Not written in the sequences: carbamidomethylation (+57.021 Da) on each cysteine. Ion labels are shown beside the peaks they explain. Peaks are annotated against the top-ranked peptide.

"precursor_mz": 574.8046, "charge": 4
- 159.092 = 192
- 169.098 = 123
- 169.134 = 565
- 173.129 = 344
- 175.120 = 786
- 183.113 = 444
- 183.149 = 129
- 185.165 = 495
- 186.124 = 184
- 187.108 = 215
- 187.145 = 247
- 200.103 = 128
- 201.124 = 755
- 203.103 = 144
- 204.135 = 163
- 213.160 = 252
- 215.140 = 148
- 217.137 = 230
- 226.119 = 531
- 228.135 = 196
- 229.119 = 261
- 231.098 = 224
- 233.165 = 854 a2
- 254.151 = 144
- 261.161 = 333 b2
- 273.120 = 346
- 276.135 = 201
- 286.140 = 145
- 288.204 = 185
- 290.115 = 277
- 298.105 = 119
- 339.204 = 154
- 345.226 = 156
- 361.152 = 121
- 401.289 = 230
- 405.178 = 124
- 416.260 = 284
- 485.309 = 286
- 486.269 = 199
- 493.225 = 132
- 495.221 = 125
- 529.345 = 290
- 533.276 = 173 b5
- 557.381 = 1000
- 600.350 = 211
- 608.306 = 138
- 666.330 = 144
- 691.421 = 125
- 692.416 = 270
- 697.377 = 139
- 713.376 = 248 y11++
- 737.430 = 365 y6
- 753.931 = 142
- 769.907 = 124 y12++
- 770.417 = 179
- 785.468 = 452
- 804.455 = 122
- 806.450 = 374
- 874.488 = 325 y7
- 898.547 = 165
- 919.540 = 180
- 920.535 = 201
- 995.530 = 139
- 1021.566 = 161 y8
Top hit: FLTGNPQLFQEFHSAYLRK, probability 90%
Mods: none | Formula: C108H158N28O28 | Intensity explained: 15% | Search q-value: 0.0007 | Protein: Bifunctional uridylyltransferase/uridylyl-removing enzyme (glnD, A0A0K2GAR8) | Location: 156-174 | Taxon: Nitrospira moscoviensis | Order taken from the database: F1-L2, T3-N5, P6-Q7, F9-E11, S14-K19

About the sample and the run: The sample comes from Nitrospira moscoviensis. Experimental condition: strain: M-1; genome: NZ_CP011801.1; material: cells; medium: NOB mineral salts medium with nitrite; setting: membrane bioreactor, steady state; extract: membrane protein fraction (DDM solubilised). Protease used: trypsin. The mass spectrometer used for acquisition was Q Exactive.